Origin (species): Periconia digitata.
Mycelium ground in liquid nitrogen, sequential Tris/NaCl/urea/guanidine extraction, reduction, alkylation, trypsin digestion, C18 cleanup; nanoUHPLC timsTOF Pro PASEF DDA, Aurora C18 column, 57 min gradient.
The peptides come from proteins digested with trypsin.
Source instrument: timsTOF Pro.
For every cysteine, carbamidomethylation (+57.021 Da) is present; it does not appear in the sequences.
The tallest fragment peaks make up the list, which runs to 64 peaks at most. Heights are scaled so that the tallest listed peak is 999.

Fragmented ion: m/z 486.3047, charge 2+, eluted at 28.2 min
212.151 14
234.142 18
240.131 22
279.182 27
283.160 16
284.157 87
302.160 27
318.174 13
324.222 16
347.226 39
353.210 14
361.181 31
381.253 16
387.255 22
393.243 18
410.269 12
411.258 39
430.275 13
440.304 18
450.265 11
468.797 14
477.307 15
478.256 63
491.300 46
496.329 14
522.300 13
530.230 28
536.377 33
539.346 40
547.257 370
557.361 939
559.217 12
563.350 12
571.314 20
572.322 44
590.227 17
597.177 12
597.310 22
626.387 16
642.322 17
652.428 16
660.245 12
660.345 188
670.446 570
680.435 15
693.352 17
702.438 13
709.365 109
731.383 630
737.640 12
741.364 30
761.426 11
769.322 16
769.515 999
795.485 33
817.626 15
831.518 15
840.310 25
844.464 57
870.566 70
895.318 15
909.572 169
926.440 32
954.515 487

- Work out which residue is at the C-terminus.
  K (lysine).

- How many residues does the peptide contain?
  The peptide is 9 residues long.

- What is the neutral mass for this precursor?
  From (m/z − 1.00728) × 2 we get 970.595 Da.

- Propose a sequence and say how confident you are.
  TTVIPIISK
Est. probability: 0.99

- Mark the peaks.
  234.14: y2, 279.18: y5^2, 284.16: b3-H2O, 347.23: y3, 411.26: int. TVIP, 477.31: prec-H2O^2, 539.35: y5-H2O, 557.36: y5, 652.43: y6-H2O, 670.45: y6, 769.52: y7, 870.57: y8